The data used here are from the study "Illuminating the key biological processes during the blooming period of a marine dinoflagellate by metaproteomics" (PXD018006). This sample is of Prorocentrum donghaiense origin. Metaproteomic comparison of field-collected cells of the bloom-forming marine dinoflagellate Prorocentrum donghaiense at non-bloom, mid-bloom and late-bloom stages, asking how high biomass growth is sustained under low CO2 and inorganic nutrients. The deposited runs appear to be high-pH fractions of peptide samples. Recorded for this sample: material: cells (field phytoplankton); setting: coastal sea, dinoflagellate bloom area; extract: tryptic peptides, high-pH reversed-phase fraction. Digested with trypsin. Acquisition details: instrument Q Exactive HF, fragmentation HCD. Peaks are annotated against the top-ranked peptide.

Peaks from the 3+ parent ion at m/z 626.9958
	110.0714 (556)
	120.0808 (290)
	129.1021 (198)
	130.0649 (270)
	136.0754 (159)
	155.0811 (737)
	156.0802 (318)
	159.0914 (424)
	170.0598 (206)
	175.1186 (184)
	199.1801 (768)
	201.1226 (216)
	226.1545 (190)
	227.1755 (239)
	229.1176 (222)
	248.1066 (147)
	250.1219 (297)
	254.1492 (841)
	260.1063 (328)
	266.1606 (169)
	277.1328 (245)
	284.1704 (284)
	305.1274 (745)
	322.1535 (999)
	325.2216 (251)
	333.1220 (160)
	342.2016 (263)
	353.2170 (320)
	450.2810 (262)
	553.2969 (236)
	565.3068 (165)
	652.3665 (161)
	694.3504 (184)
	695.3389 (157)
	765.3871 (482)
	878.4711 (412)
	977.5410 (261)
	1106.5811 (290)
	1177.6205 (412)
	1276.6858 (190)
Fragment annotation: 175.1186 -> y1 +R; 450.2810 -> y3 +KF; 565.3068 -> y4 +D; 694.3504 -> y5 +E; 765.3871 -> y6 +A; 878.4711 -> y7 +L; 977.5410 -> y8 +V; 1106.5811 -> y9 +E; 1177.6205 -> y10 +A; 1276.6858 -> y11 +V; 322.1535 -> a2; 254.1492 -> int. PGV; 342.2016 -> int. EVL; 353.2170 -> int. PGVV; 553.2969 -> int. PGVVAE; 120.0808 -> imm(F); 136.0754 -> imm(Y); 159.0914 -> imm(W)
Interpretation: WYPGVVAEVLAEDKFR (0.99)
PTMs: none | Theoretical neutral mass: 1877.9676 Da | Explained intensity: 48% | Bond coverage: 10 of 15 | Neutral mass: 1877.966 Da